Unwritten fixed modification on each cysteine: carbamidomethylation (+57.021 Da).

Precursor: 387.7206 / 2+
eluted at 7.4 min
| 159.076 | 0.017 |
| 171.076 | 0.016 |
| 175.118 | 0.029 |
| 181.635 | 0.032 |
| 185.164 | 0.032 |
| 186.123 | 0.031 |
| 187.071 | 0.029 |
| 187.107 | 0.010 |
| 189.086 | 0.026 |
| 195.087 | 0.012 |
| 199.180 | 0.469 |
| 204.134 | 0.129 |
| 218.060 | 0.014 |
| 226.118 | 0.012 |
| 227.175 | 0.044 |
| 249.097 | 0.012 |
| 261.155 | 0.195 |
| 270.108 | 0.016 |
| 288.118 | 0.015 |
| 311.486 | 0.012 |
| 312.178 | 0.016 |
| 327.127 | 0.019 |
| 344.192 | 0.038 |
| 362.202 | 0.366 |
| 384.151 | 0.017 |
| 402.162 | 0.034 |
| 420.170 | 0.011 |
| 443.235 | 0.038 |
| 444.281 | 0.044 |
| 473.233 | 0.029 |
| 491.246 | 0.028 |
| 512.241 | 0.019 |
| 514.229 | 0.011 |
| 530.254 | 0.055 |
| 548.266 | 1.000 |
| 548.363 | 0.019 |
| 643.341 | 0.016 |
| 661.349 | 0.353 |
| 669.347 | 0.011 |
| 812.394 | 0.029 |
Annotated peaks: 159.076 (internal-TG), 186.123 (y2-H2O), 187.071 (internal-GE), 187.107 (y2-NH3), 199.180 (a2), 204.134 (y2), 227.175 (b2), 261.155 (y3), 270.108 (internal-GET-H2O), 288.118 (internal-GET), 344.192 (y4-H2O), 362.202 (y4), 473.233 (y5-H2O), 491.246 (y5), 530.254 (y6-H2O), 548.266 (y6), 643.341 (y7-H2O), 661.349 (y7)
Candidate: IIGETGGK - near certain
Modified residues: none; Chemical formula: C33H59N9O12; Calculated monoisotopic mass: 773.4283 Da; Precursor mass error: -2.2 ppm; Intensity explained: 86%; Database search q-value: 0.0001; Residues whose order the peaks leave open: G7-K8

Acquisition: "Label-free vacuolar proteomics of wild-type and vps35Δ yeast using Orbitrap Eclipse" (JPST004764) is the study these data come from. The biological source of the sample is Saccharomyces cerevisiae. Sample details: strain: BY4741; material: isolated vacuoles; genotype: vps35 deletion; time: stationary phase. Protein cleavage by trypsin. Spectra from Orbitrap Eclipse, fragmentation method HCD.